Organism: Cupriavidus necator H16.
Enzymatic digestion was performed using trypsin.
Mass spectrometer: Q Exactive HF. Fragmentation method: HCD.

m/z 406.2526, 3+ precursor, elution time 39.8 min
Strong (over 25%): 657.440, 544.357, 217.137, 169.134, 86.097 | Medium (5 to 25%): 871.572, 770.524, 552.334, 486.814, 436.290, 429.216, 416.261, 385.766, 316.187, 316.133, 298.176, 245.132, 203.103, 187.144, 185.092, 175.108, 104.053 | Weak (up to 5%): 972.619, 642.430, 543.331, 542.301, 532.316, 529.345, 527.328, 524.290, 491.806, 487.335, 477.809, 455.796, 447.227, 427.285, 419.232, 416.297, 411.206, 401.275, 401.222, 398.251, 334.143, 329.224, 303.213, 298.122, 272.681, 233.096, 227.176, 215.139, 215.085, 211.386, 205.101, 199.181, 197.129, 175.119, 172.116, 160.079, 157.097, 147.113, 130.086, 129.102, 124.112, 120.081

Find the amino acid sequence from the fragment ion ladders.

The 3+ precursor at m/z 406.2526 corresponds to a neutral mass of 1215.736 Da.

y fragments, read from the C-terminus, starting with one water and one proton (19.018):
y1 147.113: +128.095 = K
y2 303.213: +156.100 = R
y3 416.297: +113.084 = L/I
y4 487.335: +71.038 = A
y5 544.357: +57.022 = G
y6 657.440: +113.083 = L/I
y7 770.524: +113.084 = L/I
y8 871.572: +101.048 = T
y9 972.619: +101.047 = T
Step from the final y ion to the whole peptide (MH+): 244.12 = a gap, perhaps F + P, or L/I + M

b series read N-terminus first; origin at a proton (1.007):
b2 245.132: +244.125 = a gap, perhaps F + P, or L/I + M
b4 447.227: +202.095 = a gap, perhaps A + M, or T + T

So far the sequence reads <gap 244.125>TTLLGALRK, with masses in place of the unread parts. Leu and Ile weigh the same, so both are written L.

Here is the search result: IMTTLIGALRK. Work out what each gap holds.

IM weighs 244.125, for the gap of 244.125.
The peptide's calculated mass is 1215.737 Da.

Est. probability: 99%
Peak assignments: 147.113: y1, 303.213: y2, 416.297: y3, 487.335: y4, 544.357: y5, 272.681: y5++, 657.440: y6, 329.224: y6++, 770.524: y7, 385.766: y7++, 871.572: y8, 436.290: y8++, 972.619: y9, 486.814: y9++, 552.334: y10++, 245.132: b2, 447.227: b4, 129.102: y1-H2O, 130.086: y1-NH3, 527.328: y5-NH3, 427.285: y8-H2O++, 477.809: y9-H2O++, 543.331: y10-H2O++, 429.216: b4-H2O, 542.301: b5-H2O, 217.137: a2, 419.232: a4, 175.108: int. TT-CO, 185.092: int. TT-H2O, 187.144: int. TL-CO, 197.129: int. TL-H2O, 199.181: int. LI-CO, 203.103: int. TT, 205.101: int. MT-CO, 215.085: int. MT-H2O, 215.139: int. TL, 227.176: int. LI, 233.096: int. MT, 298.176: int. TTL-H2O, 316.133: int. MTT-H2O, 316.187: int. TTL, 334.143: int. MTT, 398.251: int. GALR, 86.097: imm(L/I), 104.053: imm(M)